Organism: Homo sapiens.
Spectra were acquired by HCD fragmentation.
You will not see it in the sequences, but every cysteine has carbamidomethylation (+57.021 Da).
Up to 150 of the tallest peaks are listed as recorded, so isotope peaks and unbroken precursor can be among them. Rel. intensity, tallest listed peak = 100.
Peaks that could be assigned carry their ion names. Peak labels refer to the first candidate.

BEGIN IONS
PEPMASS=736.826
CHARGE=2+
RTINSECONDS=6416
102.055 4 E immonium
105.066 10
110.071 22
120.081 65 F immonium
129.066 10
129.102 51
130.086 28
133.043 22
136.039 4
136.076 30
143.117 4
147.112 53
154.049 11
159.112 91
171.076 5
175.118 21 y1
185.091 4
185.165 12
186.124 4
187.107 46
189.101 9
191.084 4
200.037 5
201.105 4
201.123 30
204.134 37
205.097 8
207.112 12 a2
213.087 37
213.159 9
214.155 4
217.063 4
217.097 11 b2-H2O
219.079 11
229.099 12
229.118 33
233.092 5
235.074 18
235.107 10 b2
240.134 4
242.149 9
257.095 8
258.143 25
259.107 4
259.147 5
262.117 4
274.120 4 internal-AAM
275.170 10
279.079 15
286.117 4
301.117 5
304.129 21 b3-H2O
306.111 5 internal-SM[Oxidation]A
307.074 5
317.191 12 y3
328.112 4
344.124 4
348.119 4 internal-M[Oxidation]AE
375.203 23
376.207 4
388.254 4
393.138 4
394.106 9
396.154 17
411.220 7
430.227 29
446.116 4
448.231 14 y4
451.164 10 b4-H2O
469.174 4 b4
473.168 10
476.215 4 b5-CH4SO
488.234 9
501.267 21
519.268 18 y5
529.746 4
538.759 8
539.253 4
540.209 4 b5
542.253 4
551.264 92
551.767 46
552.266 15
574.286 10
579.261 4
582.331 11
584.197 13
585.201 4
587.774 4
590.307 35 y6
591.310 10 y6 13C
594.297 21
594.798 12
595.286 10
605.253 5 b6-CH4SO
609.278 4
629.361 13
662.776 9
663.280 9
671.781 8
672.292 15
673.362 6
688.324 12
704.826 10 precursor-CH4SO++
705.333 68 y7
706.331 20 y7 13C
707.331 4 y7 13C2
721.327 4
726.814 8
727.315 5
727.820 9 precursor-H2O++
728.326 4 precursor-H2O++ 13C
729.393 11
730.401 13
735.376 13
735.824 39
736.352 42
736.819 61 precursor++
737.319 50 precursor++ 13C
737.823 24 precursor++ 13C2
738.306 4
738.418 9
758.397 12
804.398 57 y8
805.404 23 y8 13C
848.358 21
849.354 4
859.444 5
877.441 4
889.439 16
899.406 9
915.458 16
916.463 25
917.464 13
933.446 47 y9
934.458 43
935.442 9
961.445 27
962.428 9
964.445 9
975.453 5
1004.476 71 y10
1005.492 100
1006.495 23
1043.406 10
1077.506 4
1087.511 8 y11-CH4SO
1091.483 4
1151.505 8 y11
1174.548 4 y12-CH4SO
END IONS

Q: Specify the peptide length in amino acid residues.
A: It has 14 residues.

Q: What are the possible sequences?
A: FSSM[Oxidation]AEVDAAMAAR - 0.99

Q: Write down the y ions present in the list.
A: y1, y3, y4, y5, y6, y7, y8, y9, y10 and y11.

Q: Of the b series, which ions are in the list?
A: b2, b4 and b5.

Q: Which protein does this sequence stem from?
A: Heterogeneous nuclear ribonucleoproteins A2/B1 (HNRNPA2B1, P22626), residues 69 to 82.